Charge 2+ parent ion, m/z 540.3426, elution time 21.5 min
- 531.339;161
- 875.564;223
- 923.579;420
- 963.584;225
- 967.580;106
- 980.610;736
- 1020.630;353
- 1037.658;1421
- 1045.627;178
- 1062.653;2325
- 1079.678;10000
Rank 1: RPRPVLRSV
Confidence: 90%
Molecular formula: C47H86N18O11
Theoretical neutral mass: 1078.6723 Da
Cleavages seen: 2 of 8
Species: Homo sapiens
Observed mass: 1078.671 Da
Matched peaks: 923.579 y8, 875.564 b7, 531.339 precursor-H2O 2+, 1079.678 precursor

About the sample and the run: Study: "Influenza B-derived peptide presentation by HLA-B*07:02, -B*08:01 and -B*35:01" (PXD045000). Source species: Homo sapiens. The study identifies influenza B virus peptides presented by HLA-B*07:02, -B*08:01 and -B*35:01, using C1R B-lymphoblastoid cells transfected with each allele, infected with influenza B or left uninfected, and profiling HLA class I immunopeptidomes. This deposit holds the uninfected C1R.B*07:02 and C1R.B*35:01 samples, each split into 9 peptide fraction pools. Sample conditions: strain: C1R.B*07:02; material: B-lymphoblastoid cells; genotype: transfected with HLA-B*07:02; treatment: uninfected; extract: HLA class I peptides immunopurified with W6/32 antibody; fraction: pool 2. Which protease was used? None; the peptides were measured undigested. Instrument for these spectra: Q Exactive.